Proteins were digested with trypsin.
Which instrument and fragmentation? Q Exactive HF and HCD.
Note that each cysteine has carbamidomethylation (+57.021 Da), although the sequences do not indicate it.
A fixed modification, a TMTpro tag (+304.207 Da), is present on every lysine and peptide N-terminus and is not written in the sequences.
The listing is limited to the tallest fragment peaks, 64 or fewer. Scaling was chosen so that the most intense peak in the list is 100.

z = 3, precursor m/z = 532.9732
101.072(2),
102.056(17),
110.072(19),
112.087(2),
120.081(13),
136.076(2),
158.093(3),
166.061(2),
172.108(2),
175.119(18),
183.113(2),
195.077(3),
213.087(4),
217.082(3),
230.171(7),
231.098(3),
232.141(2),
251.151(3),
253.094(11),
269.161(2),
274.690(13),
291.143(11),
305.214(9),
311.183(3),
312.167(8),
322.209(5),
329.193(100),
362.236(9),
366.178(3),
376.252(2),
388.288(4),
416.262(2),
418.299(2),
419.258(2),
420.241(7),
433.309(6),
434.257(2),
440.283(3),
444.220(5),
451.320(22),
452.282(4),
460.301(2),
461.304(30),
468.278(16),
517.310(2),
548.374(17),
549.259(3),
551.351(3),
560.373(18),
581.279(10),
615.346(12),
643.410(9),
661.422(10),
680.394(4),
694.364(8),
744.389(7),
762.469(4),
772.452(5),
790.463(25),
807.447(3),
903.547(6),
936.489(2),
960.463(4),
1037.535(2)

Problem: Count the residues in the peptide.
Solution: Its length is 12 residues.

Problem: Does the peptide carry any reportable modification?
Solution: Negative.

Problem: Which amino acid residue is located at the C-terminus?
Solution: R, that is, arginine.

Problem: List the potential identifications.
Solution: GVVTEIIHDPGR (confident)

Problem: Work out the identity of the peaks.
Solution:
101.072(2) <n/a>,
102.056(17) <imm. E>,
110.072(19) <imm. H>,
112.087(2) <imm. R-17>,
120.081(13) <n/a>,
136.076(2) <n/a>,
158.093(3) <y1-17>,
166.061(2) <n/a>,
172.108(2) <n/a>,
175.119(18) <y1>,
183.113(2) <n/a>,
195.077(3) <n/a>,
213.087(4) <internal DP>,
217.082(3) <n/a>,
230.171(7) <n/a>,
231.098(3) <internal TE>,
232.141(2) <y2>,
251.151(3) <internal IH>,
253.094(11) <internal HD>,
269.161(2) <n/a>,
274.690(13) <n/a>,
291.143(11) <y5^2>,
305.214(9) <tag ion>,
311.183(3) <y3-18>,
312.167(8) <y3-17>,
322.209(5) <n/a>,
329.193(100) <y3>,
362.236(9) <b1>,
366.178(3) <internal IHD>,
376.252(2) <n/a>,
388.288(4) <n/a>,
416.262(2) <n/a>,
418.299(2) <n/a>,
419.258(2) <n/a>,
420.241(7) <n/a>,
433.309(6) <a2>,
434.257(2) <n/a>,
440.283(3) <n/a>,
444.220(5) <y4>,
451.320(22) <n/a>,
452.282(4) <n/a>,
460.301(2) <n/a>,
461.304(30) <b2>,
468.278(16) <n/a>,
517.310(2) <n/a>,
548.374(17) <n/a>,
549.259(3) <n/a>,
551.351(3) <n/a>,
560.373(18) <b3>,
581.279(10) <y5>,
615.346(12) <n/a>,
643.410(9) <b4-18>,
661.422(10) <b4>,
680.394(4) <n/a>,
694.364(8) <y6>,
744.389(7) <n/a>,
762.469(4) <a5>,
772.452(5) <b5-18>,
790.463(25) <b5>,
807.447(3) <y7>,
903.547(6) <b6>,
936.489(2) <y8>,
960.463(4) <n/a>,
1037.535(2) <y9>